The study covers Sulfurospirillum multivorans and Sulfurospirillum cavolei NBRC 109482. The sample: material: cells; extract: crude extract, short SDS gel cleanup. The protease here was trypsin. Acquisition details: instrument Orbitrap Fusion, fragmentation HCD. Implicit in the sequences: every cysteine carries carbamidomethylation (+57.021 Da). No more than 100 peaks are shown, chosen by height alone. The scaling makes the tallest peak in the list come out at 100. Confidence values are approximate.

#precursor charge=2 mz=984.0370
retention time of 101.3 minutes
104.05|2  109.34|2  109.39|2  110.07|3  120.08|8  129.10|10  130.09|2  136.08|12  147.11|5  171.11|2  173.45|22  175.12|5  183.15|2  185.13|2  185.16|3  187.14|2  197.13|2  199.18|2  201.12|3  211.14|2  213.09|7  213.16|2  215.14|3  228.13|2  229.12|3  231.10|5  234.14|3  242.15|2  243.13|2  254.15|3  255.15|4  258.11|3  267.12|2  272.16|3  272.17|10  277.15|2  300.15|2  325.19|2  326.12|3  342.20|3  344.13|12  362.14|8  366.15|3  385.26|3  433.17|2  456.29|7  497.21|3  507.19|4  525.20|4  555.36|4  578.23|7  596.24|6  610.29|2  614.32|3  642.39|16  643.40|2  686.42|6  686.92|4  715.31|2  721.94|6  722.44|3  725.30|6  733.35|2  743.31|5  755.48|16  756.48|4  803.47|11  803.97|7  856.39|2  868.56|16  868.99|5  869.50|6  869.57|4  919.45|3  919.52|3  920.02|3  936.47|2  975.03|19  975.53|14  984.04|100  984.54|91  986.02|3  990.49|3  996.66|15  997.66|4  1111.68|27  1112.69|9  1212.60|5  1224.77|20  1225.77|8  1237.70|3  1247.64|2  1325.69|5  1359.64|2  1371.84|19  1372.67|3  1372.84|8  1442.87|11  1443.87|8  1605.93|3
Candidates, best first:
#1 ETMYAFLDKLISVALPR (prob. 0.99)
Molecular formula: C91H147N21O25S; Calculated mass: 1966.0598 Da; Precursor mass error: -0.2 ppm; Bond coverage: 16 of 16; Source protein: Large ribosomal subunit protein uL5 (rplE, A0AA86AQP0); Protein positions: 94-110; Species: Sulfurospirillum multivorans; Order not shown by the fragments: none
Explained peaks: y1 = 175.12, y2 = 272.17, y3 = 385.26, y4 = 456.29, y5 = 555.36, y6 = 642.39, y7 = 755.48, y8 = 868.56, y9 = 996.66, y10 = 1111.68, y11 = 1224.77, y12 = 1371.84, y12 2+ = 686.42, y13 = 1442.87, y13 2+ = 721.94, y14 = 1605.93, y14 2+ = 803.47, y15 2+ = 868.99, y16 2+ = 919.52, b2 = 231.10, b3 = 362.14, b4 = 525.20, b5 = 596.24, b6 = 743.31, b7 = 856.39, b10 = 1212.60, b11 = 1325.69, y2-NH3 = 255.15, b2-H2O = 213.09, b3-H2O = 344.13, b4-H2O = 507.19, b5-H2O = 578.23, b6-H2O = 725.30, a4 = 497.21, a6 = 715.31, p-H2O 2+ = 975.03, p 2+ = 984.04, internal VA = 171.11, internal LP-CO = 183.15, internal AL = 185.13, internal IS = 201.12, internal LP = 211.14, internal LD = 229.12, internal MYA = 366.15, imm(M) = 104.05, imm(F) = 120.08, imm(Y) = 136.08, y6 isotope = 643.40, y12 2+ isotope = 686.92, y13 2+ isotope = 722.44, y7 isotope = 756.48, y14 2+ isotope = 803.97, y15 2+ isotope = 869.50, y8 isotope = 869.57, y16 2+ isotope = 920.02, p-H2O 2+ isotope = 975.53, p 2+ isotope = 984.54, y9 isotope = 997.66, y10 isotope = 1112.69, y11 isotope = 1225.77, y12 isotope = 1372.84, y13 isotope = 1443.87